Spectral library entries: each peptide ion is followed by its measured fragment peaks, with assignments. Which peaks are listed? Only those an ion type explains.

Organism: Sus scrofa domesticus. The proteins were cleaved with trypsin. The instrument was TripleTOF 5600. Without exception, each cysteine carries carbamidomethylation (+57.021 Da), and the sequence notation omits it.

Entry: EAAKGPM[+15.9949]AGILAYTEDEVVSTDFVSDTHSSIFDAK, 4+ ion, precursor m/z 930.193
  peak 136.08 / 251 "Imm-Y"
  peak 218.15 / 406 "y2"
  peak 245.08 / 364 "internal ED"
  peak 304.11 / 171 "internal STD"
  peak 333.17 / 167 "y3"
  peak 346.13 / 242 "internal TED"
  peak 374.12 / 196 "internal EDE"
  peak 451.18 / 164 "internal STDF"
  peak 475.17 / 223 "internal TEDE"
  peak 480.25 / 244 "y4"
  peak 680.36 / 162 "y6"
  peak 767.39 / 427 "y7"
  peak 811.38 / 484 "b9-H2O"
  peak 829.39 / 667 "b9"
  peak 904.45 / 292 "y8"
  peak 924.46 / 436 "b10-H2O"
  peak 942.48 / 1000 "b10"
  peak 1005.50 / 388 "y9"
  peak 1037.55 / 194 "b11-H2O"
  peak 1055.56 / 209 "b11"
  peak 1120.52 / 223 "y10"
  peak 1126.59 / 518 "b12"
  peak 1207.56 / 926 "y11"
  peak 1289.65 / 167 "b13"
  peak 1306.63 / 483 "y12"
  peak 1453.70 / 333 "y13"
  peak 1756.80 / 282 "y16"
  peak 1855.88 / 401 "y17"
  peak 1954.96 / 164 "y18"
  peak 2429.12 / 310 "y22"
Reliability: 99%